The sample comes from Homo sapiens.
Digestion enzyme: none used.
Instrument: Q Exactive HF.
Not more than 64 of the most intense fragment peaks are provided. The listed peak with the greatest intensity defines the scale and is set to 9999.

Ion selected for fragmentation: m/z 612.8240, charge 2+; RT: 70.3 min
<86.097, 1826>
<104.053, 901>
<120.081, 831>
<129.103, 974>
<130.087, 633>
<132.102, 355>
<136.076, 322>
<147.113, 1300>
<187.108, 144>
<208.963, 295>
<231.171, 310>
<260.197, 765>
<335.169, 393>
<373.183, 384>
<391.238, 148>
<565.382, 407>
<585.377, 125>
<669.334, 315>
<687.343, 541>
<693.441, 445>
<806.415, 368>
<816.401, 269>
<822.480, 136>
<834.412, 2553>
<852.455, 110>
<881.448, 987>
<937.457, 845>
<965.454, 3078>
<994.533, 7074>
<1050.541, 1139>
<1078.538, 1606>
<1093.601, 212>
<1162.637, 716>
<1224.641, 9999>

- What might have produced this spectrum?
  1. RTDNISFMLK (confidence 0.99)

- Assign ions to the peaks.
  {"imm(L/I)": 86.097, "imm(M)": 104.053, "imm(F)": 120.081, "y1-H2O": 129.103, "y1-NH3": 130.087, "y1": 147.113, "y2": 260.197, "b6-H2O(2+)": 335.169, "b3": 373.183, "y3": 391.238, "b6-H2O": 669.334, "b6": 687.343, "a7": 806.415, "b7-H2O": 816.401, "b7": 834.412, "a8": 937.457, "b8": 965.454, "a9": 1050.541, "b9": 1078.538, "precursor": 1224.641}
Likely co-fragmented peptide: IPRVVQEGDVL (2+, m/z 612.85): y1 132.102, y2 231.171, b5 565.382, b6 693.441, b7 822.480, b9 994.533, b10 1093.601